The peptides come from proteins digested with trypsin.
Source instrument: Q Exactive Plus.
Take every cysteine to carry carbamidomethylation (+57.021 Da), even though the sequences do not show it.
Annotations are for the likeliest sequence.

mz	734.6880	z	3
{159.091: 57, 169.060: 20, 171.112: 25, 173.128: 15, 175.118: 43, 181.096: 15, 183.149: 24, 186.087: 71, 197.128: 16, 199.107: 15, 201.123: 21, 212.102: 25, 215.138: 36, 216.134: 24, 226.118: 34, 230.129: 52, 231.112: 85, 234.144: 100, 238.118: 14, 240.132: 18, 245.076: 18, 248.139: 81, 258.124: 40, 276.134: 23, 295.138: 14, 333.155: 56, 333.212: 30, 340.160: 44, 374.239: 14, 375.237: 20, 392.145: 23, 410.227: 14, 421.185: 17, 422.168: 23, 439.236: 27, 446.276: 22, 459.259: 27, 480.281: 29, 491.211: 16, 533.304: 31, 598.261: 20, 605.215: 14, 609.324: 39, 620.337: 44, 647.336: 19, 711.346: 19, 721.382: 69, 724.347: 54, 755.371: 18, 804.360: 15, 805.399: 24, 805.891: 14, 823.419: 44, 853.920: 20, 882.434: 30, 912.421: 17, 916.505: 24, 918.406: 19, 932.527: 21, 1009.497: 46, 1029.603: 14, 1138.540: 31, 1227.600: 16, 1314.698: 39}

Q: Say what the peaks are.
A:
y2: 234.144
y3: 333.212
y4: 480.281
y5: 609.324
y6: 724.347
y7: 823.419
y8: 1009.497
y9: 1138.540
y14^2+: 805.399
y15^2+: 853.920
y16^2+: 882.434
b2: 276.134
y2-H2O: 216.134
b2-H2O: 258.124
b3-H2O: 421.185
b3-NH3: 422.168
b8-H2O: 804.360
b9-H2O: 918.406
a2: 248.139
internal-DEF: 392.145
internal-VDEF: 491.211
imm. W: 159.091

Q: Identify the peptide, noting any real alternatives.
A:
- QFYGPTGANKEWVDEFVSK (0.99)
Probable co-eluting peptide: ANFIKPYNDDPFVGHLATPITSSAVTR (4+, m/z 733.63): y1 175.118, b2 186.087, b3 333.155, y3 375.237, y5 533.304, y6 620.337, y7 721.382